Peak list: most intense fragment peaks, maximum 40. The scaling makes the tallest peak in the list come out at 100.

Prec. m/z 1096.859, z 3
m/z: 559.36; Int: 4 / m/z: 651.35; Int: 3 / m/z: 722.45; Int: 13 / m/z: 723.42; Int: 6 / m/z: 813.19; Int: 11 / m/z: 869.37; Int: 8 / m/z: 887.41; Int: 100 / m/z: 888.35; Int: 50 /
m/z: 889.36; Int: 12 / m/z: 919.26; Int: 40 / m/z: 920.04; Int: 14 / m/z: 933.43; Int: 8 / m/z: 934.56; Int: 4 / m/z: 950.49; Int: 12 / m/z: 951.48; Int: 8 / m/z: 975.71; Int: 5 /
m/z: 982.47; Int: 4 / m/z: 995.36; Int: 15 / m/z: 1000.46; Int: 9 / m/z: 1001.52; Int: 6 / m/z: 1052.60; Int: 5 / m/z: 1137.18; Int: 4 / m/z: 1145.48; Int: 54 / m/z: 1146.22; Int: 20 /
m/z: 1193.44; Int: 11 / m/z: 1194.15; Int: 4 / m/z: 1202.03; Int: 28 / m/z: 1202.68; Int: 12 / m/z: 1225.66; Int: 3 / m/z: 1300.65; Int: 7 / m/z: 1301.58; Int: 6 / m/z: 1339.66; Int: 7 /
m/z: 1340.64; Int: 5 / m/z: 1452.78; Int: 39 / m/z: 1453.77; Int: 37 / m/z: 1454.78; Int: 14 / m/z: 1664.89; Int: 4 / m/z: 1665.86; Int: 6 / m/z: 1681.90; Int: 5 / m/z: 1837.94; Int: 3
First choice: (tmt)-DTIYPYLEDIPDPQVNWIPC(cam)DNPER 0.90
PTMs: a TMT 6/10/11-plex tag on the N-terminus and carbamidomethylation on C20
Backbone bonds with an ion: 8 of 24
Protein's organism: Rattus norvegicus
Observed mass: 3287.555 Da
Order not shown by the fragments: D1-I3, P5-D9, P11-D12, P13-V15, N16-W17, P19-R25
Assignments:
887.41 y(7)
1000.46 y(8) +I
1300.65 y(10) +NW
813.19 y(13) 2+ +PQV
919.26 y(15) 2+ +PD
975.71 y(16) 2+ +I
559.36 b(3) +(tmt)-DTI
722.45 b(4) +Y
1339.66 b(9)
1452.78 b(10) +I
1664.89 b(12) +PD
995.36 b(15) 2+ +PQV
1145.48 b(17) 2+ +NW
1202.03 b(18) 2+ +I
869.37 y(7)-H2O
723.42 b(4) M+1
888.35 y(7) M+1
1001.52 y(8) M+1
1301.58 y(10) M+1
1340.64 b(9) M+1
1453.77 b(10) M+1

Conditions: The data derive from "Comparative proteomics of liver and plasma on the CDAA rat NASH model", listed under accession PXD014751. The sample was sourced from Rattus norvegicus. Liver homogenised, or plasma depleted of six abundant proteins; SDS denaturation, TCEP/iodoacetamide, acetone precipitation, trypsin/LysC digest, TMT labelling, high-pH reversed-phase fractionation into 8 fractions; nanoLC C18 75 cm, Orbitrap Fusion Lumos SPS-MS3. Experimental condition: strain: Han Wistar (RjHan:WI); time: 12 weeks on diet; diet: CDAA and CSAA animals mixed in one TMT plex. The peptides result from digestion with trypsin. Which instrument and fragmentation? Orbitrap Fusion Lumos and CID. The fragment scans are low resolution (about ±0.5 m/z).